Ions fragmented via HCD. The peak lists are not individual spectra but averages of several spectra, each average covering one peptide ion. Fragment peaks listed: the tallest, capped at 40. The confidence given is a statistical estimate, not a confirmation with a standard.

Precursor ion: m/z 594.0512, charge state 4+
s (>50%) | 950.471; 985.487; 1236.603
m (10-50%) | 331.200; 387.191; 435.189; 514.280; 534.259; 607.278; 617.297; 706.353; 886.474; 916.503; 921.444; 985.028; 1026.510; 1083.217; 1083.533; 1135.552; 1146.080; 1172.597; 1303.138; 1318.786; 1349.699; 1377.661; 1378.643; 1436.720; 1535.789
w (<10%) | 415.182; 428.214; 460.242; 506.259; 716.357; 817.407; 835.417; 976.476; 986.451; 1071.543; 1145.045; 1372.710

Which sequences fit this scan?
M[Oxidation]KKFTGEVSLTGQPFVM[Oxidation]EPSK, probability 99%

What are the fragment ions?
- 331.200: y3
- 387.191: internal TGEV
- 435.189: internal FTGE
- 460.242: y4
- 607.278: y5
- 706.353: y6
- 835.417: y7-H2O
- 886.474: y8-CH4SO
- 950.471: y8
- 976.476: y18-H2O^2+
- 985.487: y18^2+
- 1071.543: y10-CH4SO
- 1135.552: y10
- 1172.597: y11-CH4SO
- 1236.603: y11
- 1349.699: y12
- 1372.710: y13-CH4SO
- 1436.720: y13
- 1535.789: y14

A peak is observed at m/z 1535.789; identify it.
The ion y14 gives the peak at m/z 1535.789; it corresponds to the last 14 residues (VSLTGQPFVMEPSK), charge 1+.

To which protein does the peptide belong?
Elongation factor Ts (tsf, P0A6P1), residues 220 to 240.